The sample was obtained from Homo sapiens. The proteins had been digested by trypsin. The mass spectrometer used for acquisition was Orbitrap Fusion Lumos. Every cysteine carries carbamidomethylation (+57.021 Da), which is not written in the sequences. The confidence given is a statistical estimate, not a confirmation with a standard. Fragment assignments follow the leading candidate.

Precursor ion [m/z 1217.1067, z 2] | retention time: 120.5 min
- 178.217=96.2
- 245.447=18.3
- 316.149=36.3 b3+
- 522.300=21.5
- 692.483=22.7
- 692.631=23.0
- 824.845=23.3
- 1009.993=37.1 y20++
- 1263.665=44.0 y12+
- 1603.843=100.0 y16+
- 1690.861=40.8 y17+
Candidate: VTDVPCASPGSVAGLDLSQVTFGR
Conf.: 60%
Other possibilities: anything else, probability 40%
Observed mass: 2432.199 Da